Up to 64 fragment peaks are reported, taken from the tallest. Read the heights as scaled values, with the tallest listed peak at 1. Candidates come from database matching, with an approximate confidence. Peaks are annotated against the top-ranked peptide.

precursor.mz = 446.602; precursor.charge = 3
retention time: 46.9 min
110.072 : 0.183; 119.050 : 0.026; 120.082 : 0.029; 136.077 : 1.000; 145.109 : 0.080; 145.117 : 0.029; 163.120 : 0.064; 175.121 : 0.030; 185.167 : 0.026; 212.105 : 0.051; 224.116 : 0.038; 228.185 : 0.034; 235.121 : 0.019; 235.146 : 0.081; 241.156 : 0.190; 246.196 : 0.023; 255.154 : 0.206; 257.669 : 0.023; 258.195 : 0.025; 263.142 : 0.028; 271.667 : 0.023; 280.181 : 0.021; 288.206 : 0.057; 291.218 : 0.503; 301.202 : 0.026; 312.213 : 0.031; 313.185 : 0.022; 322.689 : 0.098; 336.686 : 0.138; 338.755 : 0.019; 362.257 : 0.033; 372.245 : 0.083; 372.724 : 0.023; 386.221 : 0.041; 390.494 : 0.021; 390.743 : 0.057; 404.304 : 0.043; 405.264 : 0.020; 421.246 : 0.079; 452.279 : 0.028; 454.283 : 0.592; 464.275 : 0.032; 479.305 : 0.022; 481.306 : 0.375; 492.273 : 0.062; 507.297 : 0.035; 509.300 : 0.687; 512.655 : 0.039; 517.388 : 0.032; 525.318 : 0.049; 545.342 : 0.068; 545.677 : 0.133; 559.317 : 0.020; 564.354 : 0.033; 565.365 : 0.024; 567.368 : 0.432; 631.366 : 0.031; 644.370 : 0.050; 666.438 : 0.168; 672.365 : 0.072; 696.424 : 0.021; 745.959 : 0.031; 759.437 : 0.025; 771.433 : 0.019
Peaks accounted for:
| m/z | ion |
|---|---|
| 291.22 | y1+ +K[+144.1021] |
| 454.28 | y2+ +Y |
| 567.37 | y3+ +L |
| 666.44 | y4+ +V |
| 258.20 | b1+ +[+144.1021]-L |
| 509.30 | b3+ +NH |
| 255.15 | b3++ |
| 672.37 | b4+ +Y |
| 336.69 | b4++ |
| 771.43 | b5+ +V |
| 386.22 | b5++ |
| 492.27 | b3-NH3+ |
| 481.31 | a3+ |
| 644.37 | a4+ |
| 235.15 | int(YV-CO) |
| 263.14 | int(YV) |
| 110.07 | immonium H |
| 136.08 | immonium Y |
ID: [+144.1021]-LNHYVLYK[+144.1021]
Posterior probability: 95%
Close rivals: nothing close
Mods: an iTRAQ 4-plex tag on the N-terminus and an iTRAQ 4-plex tag on K8 | Molecular formula: C59[13C]6H100N14[15N]2O14 | Monoisotopic mass: 1336.7747 Da | From protein: 26S proteasome non-ATPase regulatory subunit 3 (PSMD3, O43242) | Species: Homo sapiens | Neutral mass: 1336.784 Da | Order taken from the database: N2-H3

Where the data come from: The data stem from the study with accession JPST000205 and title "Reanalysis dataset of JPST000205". Source species: Homo sapiens. Enzyme: trypsin. Instrument of acquisition: LTQ Orbitrap Velos.